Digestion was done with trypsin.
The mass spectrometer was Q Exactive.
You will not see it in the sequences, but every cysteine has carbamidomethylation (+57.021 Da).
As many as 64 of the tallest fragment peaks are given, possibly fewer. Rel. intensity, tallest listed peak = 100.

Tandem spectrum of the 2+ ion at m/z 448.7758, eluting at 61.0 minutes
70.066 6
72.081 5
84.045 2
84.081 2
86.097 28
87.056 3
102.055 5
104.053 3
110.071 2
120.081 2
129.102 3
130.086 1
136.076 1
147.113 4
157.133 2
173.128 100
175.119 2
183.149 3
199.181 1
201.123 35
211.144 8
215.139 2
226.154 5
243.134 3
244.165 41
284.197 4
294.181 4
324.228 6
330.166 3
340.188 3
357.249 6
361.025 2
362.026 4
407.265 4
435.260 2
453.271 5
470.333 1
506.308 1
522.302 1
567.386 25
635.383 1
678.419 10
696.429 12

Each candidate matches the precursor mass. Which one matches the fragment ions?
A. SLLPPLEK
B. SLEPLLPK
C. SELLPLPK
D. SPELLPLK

Pick B, SLEPLLPK. Ion matches (b and y): 3 for A, 9 for B, 6 for C and 3 for D.

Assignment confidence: 99%
Ion assignments: 147.113 is y1+ | 244.165 is y2+ | 357.249 is y3+ | 470.333 is y4+ | 567.386 is y5+ | 284.197 is y5++ | 696.429 is y6+ | 201.123 is b2+ | 330.166 is b3+ | 129.102 is y1-H2O+ | 130.086 is y1-NH3+ | 226.154 is y2-H2O+ | 678.419 is y6-H2O+ | 173.128 is a2+ | 183.149 is int PL-CO | 211.144 is int PL | 215.139 is int LE-CO | 243.134 is int LE | 324.228 is int PLL | 340.188 is int LEP | 453.271 is int LEPL | 70.066 is immonium P | 84.045 is immonium E-H2O | 84.081 is immonium K-NH3 | 86.097 is immonium L/I | 102.055 is immonium E